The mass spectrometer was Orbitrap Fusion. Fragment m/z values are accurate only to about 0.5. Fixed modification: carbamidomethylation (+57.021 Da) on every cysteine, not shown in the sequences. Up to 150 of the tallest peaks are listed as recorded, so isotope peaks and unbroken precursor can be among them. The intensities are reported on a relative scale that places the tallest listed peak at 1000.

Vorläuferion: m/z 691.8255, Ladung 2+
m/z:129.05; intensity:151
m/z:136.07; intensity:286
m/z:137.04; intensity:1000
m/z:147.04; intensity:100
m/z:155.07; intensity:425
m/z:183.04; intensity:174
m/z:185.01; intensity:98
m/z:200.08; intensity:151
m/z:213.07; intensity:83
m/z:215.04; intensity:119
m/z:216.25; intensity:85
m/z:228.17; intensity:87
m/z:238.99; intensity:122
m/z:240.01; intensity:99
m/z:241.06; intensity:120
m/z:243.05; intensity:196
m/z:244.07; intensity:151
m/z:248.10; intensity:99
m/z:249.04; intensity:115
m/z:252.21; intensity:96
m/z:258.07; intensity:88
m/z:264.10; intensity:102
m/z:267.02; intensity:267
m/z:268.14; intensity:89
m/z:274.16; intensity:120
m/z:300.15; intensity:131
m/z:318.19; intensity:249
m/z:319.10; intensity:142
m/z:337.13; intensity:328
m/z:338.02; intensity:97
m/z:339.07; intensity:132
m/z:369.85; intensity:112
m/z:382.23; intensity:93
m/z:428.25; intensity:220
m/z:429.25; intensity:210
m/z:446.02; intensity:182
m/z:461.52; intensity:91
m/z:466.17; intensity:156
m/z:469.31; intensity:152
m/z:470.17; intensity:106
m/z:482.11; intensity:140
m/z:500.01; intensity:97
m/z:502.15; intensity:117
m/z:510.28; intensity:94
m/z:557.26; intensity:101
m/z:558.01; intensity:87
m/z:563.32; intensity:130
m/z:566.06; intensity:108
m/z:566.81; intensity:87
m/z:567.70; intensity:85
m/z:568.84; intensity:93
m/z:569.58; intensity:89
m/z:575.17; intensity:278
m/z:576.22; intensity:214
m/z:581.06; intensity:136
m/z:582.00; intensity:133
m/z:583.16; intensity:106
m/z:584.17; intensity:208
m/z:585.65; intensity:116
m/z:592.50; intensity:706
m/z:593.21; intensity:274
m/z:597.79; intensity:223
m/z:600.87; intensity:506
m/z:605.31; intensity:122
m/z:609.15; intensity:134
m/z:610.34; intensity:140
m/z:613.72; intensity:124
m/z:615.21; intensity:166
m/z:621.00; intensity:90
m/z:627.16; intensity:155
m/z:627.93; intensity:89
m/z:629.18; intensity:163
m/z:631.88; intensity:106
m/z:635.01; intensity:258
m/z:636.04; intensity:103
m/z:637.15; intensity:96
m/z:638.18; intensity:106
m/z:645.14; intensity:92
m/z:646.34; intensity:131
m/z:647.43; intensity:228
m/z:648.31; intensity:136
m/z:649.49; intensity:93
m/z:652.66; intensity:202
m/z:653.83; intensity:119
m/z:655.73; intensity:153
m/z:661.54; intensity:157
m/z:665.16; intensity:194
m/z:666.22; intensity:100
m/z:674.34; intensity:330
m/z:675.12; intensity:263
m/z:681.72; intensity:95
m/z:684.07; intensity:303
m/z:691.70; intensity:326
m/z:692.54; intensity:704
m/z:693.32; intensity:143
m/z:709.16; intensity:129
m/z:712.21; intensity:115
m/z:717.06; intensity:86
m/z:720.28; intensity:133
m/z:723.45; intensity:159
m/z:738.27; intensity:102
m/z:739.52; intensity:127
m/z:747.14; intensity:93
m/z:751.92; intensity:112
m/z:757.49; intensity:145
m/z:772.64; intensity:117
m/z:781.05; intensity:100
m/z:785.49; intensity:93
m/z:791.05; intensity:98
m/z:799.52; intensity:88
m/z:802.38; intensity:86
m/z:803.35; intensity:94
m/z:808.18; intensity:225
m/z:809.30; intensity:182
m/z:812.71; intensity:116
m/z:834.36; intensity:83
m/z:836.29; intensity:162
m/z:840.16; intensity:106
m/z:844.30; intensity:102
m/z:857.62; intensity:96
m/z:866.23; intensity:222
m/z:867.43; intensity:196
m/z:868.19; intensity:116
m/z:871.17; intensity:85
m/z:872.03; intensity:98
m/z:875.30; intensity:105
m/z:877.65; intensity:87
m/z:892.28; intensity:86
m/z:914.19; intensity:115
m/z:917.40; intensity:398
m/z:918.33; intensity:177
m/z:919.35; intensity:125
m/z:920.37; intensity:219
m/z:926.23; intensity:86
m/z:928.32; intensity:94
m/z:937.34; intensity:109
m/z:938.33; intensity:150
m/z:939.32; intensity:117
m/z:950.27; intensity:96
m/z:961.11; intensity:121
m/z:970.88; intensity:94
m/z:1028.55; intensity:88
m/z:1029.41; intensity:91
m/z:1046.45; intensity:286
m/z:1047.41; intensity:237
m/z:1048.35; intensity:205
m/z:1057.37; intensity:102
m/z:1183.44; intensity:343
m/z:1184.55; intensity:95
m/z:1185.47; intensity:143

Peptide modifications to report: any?
Yes. Reportable: a heavy SILAC label on K11.

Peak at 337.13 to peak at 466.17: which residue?
They sit 129.04 apart, and that matches glutamate (E) (residue mass 129.04).

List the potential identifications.
AQHEDQVEQYK[Label:13C(6)15N(2)]
Reliability: 99%

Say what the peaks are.
136.07,imm(Y)
137.04,y1-H2O
155.07,y1
183.04,b2-NH3
200.08,b2
300.15,y2-H2O
318.19,y2
337.13,b3
466.17,b4
557.26,y4-H2O
575.17,y4
592.50,y9++
674.34,y5
709.16,b6
802.38,y6
917.40,y7
918.33,y7 13C
920.37,b8-NH3
937.34,b8
1046.45,y8
1183.44,y9
1184.55,y9 13C

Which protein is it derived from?
Prelamin-A/C (LMNA, P02545), residues 250 to 260.

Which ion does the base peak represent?
Peak m/z 137.04 -> y1-H2O: the last residue (K), charge 1+ after loss of water.